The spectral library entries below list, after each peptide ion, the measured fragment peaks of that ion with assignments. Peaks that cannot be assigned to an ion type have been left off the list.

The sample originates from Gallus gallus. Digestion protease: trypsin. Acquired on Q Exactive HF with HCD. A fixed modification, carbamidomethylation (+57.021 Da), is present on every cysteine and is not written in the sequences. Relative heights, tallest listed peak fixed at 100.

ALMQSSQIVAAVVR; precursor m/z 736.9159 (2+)
pico 175.119 intens. 100 [y1]
pico 1029.603 intens. 92 [y10]
pico 157.134 intens. 66 [a2]
pico 185.128 intens. 61 [b2]
pico 942.571 intens. 47 [y9]
pico 614.399 intens. 46 [y6]
pico 1157.662 intens. 37 [y11]
pico 727.484 intens. 34 [y7]
pico 855.546 intens. 25 [y8]
Match probability: 0.99

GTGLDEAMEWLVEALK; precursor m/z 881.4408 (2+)
pico 198.087 intens. 100 [b3-H2O]
pico 1118.592 intens. 68 [y9]
pico 147.113 intens. 62 [y1]
pico 1189.632 intens. 59 [y10]
pico 460.278 intens. 55 [y4]
pico 1433.701 intens. 53 [y12]
pico 129.102 intens. 52 [y1-H2O]
pico 987.552 intens. 51 [y8]
pico 858.512 intens. 49 [y7]
pico 143.118 intens. 47 [internal-GL-CO]
pico 559.347 intens. 43 [y5]
pico 672.432 intens. 36 [y6]
pico 331.235 intens. 31 [y3]
pico 1318.673 intens. 30 [y11]
pico 141.066 intens. 26 [b2-H2O]
pico 286.140 intens. 26 [internal-GLD]
pico 245.077 intens. 26 [internal-DE]
pico 130.086 intens. 25 [y1-NH3]
pico 201.124 intens. 25 [internal-LD-CO]
pico 159.077 intens. 24 [b2]
pico 171.113 intens. 24 [internal-GL]
pico 260.197 intens. 23 [y2]
pico 316.114 intens. 21 [internal-DEA]
pico 216.098 intens. 20 [b3]
pico 426.197 intens. 19 [b5-H2O]
pico 229.118 intens. 19 [internal-LD]
pico 300.154 intens. 18 [internal-VEA]
pico 131.081 intens. 18 [a2]
pico 159.092 intens. 17 [imm(W)]
Match probability: 0.99

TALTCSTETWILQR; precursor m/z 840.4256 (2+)
pico 173.092 intens. 100 [b2]
pico 145.097 intens. 62 [a2]
pico 175.119 intens. 41 [y1]
pico 1133.595 intens. 40 [y9]
pico 1293.621 intens. 39 [y10]
pico 416.263 intens. 32 [y3]
pico 286.178 intens. 30 [b3]
pico 1394.669 intens. 29 [y11]
pico 816.469 intens. 26 [y6]
pico 242.150 intens. 26 [internal-LQ]
pico 1046.560 intens. 23 [y8]
pico 715.426 intens. 21 [y5]
pico 215.139 intens. 18 [internal-LT]
pico 945.517 intens. 18 [y7]
pico 262.086 intens. 18 [internal-TC]
pico 303.177 intens. 16 [y2]
pico 133.043 intens. 15 [imm(C(cam))]
pico 529.347 intens. 14 [y4]
pico 159.091 intens. 13 [imm(W)]
pico 387.226 intens. 11 [b4]
pico 187.145 intens. 11 [internal-LT-CO]
pico 369.212 intens. 10 [b4-H2O]
pico 197.129 intens. 8 [internal-LT-H2O]
pico 268.166 intens. 6 [b3-H2O]
Match probability: 0.99

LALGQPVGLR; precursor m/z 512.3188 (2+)
pico 541.346 intens. 100 [y5]
pico 175.119 intens. 93 [y1]
pico 726.426 intens. 79 [y7]
pico 185.129 intens. 69 [b2]
pico 157.133 intens. 68 [a2]
pico 839.511 intens. 47 [y8]
pico 910.550 intens. 21 [y9]
pico 158.092 intens. 19 [y1-NH3]
Match probability: 0.99